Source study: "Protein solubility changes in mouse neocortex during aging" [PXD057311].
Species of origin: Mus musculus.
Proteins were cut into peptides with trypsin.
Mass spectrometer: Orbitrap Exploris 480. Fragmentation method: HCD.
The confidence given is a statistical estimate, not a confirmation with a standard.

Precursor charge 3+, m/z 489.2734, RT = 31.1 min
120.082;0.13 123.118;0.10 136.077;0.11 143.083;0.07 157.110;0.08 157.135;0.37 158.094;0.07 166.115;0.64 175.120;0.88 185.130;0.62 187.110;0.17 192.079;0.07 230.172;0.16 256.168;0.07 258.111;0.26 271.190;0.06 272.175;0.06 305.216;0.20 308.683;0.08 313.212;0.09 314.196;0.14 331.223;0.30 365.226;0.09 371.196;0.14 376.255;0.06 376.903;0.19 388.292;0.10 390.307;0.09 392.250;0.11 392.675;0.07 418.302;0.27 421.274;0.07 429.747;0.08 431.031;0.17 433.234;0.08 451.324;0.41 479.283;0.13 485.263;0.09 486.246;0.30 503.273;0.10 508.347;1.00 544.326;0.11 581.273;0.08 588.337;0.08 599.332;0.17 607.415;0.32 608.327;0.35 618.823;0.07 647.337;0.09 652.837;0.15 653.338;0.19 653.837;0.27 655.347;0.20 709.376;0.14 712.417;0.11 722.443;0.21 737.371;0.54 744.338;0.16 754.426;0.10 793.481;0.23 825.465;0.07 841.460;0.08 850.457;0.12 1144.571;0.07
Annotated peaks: 175.120 (y1 +R); 331.223 (y2 +R); 166.115 (y2 2+); 503.273 (y4 +GD); 308.683 (y5 2+ +L); 365.226 (y6 2+ +L); 429.747 (y7 2+ +E); 392.250 (b1 +(+304.21)-S); 479.283 (b2 +S); 608.327 (b3 +E); 737.371 (b4 +E); 850.457 (b5 +L); 157.110 (y1-H2O); 158.094 (y1-NH3); 313.212 (y2-H2O); 314.196 (y2-NH3); 485.263 (y4-H2O); 486.246 (y4-NH3); 599.332 (y5-NH3); 712.417 (y6-NH3); 841.460 (y7-NH3); 709.376 (a4); 305.216 (whole tag)
Candidate sequences:
- (+304.21)-SSEELLGDRR	99%
Modified residues: a TMTpro tag on the N-terminus | Formula: C54[13C]7H105N17[15N]2O22 | Intensity explained: 40% | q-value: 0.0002 | Organism: Mus musculus